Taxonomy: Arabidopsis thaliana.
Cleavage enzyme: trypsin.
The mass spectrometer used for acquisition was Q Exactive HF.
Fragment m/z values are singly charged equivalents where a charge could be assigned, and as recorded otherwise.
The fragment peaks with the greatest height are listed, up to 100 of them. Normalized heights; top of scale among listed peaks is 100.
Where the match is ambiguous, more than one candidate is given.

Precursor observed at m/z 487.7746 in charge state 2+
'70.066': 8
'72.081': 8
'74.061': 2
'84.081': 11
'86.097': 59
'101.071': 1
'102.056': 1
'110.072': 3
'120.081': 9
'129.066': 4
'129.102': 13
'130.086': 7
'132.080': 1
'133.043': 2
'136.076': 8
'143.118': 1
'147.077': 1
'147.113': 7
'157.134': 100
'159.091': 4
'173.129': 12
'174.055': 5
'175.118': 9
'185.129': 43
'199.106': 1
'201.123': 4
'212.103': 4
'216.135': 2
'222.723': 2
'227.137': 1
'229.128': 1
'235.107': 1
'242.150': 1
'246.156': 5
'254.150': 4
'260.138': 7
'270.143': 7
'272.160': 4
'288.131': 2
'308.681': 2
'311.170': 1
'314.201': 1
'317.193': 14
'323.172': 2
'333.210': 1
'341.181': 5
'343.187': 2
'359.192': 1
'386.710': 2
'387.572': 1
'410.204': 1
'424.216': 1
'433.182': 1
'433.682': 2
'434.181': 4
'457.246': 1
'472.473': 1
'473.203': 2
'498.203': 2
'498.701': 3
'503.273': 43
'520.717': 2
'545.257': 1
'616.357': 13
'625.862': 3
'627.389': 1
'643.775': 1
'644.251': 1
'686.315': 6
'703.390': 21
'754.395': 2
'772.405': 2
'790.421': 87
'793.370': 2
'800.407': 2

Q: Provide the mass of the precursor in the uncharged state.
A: Neutral mass: 973.535 Da; formula: (m/z − 1.00728) × 2.

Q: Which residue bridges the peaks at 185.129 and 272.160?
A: gap=87.031; residue=serine (S); residue mass=87.032

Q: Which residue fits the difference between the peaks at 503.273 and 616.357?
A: Difference 113.084, in line with leucine or isoleucine (L/I) (residue mass 113.084).

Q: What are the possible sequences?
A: ALSSLWAAR 99%

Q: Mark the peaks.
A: 86.097 [Imm-L/I], 157.134 [a2+], 159.091 [Imm-W], 173.129 [int(LS-CO)], 175.118 [y1+], 185.129 [b2+], 201.123 [int(LS)], 229.128 [y2-NH3+], 246.156 [y2+], 254.150 [b3-H2O+], 272.160 [b3+], 308.681 [y5++], 317.193 [y3+], 341.181 [b4-H2O+], 359.192 [b4+], 386.710 [y7-H2O++], 503.273 [y4+], 616.357 [y5+], 703.390 [y6+], 772.405 [y7-H2O+], 790.421 [y7+]

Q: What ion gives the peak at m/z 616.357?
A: m/z 616.357 represents y5+, namely the last 5 residues (LWAAR), charge 1+.

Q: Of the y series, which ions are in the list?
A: y1, y2, y3, y4, y5, y6 and y7.

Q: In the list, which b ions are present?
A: b2, b3 and b4.